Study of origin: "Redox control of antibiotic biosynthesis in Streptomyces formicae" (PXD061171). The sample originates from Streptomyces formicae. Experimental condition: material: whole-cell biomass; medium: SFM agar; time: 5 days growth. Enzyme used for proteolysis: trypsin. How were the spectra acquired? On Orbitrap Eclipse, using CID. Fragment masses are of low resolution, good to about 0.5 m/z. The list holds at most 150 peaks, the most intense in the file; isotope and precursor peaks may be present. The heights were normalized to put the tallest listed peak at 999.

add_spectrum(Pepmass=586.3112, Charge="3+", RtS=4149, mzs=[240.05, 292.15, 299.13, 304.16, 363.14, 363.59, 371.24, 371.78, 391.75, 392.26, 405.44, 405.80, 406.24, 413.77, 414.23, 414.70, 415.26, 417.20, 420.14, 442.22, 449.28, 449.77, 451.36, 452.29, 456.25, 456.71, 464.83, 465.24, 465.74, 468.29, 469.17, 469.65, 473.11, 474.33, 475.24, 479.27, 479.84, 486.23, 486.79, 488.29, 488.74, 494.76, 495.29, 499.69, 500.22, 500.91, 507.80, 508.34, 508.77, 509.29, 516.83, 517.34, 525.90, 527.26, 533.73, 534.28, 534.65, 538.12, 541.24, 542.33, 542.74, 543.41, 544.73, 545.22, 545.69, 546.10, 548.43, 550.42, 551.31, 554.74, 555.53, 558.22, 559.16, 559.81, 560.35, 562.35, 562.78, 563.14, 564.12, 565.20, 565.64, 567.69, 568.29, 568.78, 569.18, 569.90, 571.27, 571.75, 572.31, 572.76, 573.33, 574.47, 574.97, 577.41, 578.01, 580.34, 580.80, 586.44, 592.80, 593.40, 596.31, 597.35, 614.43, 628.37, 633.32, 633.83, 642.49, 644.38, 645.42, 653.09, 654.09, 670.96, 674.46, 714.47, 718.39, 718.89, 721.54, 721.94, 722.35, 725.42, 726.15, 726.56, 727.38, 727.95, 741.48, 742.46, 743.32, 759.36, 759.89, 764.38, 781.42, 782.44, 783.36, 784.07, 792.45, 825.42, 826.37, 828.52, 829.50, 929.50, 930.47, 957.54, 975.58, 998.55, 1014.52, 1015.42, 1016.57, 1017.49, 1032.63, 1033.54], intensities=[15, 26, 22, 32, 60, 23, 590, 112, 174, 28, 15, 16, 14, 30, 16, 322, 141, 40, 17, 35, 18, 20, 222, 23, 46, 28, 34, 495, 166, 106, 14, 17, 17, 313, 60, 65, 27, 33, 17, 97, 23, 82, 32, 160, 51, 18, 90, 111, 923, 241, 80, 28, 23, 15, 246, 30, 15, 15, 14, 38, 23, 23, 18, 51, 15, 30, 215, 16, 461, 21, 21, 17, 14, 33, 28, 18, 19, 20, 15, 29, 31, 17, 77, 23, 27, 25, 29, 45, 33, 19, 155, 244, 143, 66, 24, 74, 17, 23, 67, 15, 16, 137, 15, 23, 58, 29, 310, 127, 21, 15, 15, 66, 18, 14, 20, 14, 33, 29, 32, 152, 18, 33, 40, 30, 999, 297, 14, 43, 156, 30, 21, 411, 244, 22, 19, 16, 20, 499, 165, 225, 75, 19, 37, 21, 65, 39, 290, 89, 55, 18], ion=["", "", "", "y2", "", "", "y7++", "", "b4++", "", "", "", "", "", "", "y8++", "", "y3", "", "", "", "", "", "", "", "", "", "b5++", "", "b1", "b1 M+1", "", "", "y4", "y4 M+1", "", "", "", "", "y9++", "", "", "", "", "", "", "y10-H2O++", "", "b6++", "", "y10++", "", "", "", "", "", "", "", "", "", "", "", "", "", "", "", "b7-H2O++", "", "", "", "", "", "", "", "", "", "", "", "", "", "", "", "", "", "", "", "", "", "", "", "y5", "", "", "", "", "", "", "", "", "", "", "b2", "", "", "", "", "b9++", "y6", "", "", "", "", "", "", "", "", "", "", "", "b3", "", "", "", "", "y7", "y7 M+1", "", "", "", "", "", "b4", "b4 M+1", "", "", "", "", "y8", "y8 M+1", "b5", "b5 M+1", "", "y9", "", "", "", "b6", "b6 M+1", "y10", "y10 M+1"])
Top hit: [+304.2071]-YEQGFSPAVGLER
Certainty: 99%
Other candidates: none
PTMs: a TMTpro tag on the N-terminus; Chemical formula: C73[13C]7H122N18[15N]2O24; Precursor error: +0.1 ppm; Matched intensity: 59%; Backbone bonds with an ion: 11 of 12; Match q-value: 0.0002; Measured neutral mass: 1755.912 Da; Stretches of unproven order: E12-R13